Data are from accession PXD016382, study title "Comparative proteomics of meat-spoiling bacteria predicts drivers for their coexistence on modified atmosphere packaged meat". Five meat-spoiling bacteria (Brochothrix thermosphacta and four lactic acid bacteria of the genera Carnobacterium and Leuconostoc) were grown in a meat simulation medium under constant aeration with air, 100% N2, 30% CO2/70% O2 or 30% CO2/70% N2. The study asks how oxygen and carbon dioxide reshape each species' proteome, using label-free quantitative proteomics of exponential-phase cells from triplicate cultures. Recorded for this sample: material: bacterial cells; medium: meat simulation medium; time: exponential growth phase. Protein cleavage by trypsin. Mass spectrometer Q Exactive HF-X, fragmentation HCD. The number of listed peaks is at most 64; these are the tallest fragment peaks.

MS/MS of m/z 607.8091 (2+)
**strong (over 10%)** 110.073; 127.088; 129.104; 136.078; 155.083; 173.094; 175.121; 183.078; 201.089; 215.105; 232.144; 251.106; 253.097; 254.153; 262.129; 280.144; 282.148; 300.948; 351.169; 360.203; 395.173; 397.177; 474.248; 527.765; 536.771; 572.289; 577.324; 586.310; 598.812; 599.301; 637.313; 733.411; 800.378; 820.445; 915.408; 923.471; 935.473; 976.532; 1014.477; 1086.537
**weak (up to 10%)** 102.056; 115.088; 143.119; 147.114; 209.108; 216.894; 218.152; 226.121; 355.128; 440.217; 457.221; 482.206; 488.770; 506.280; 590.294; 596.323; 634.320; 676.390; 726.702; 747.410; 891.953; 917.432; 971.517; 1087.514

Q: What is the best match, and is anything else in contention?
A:
1. AAHDSGVAMISR [0.99]

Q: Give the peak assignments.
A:
  110.073 imm H
  115.088 a2
  175.121 y1
  280.144 b3
  395.173 b4
  482.206 b5
  506.280 y4
  527.765 y10-H2O^2+
  536.771 y10^2+
  572.289 y11^2+
  577.324 y5
  599.301 precursor-NH3^2+
  676.390 y6
  733.411 y7
  820.445 y8
  935.473 y9
Probable second peptide in the scan: EAVDYYNQGR [z=2] - b2 201.089, y2 232.144, y3 360.203, y4 474.248, y5 637.313, y6 800.378, y7 915.408, y8 1014.477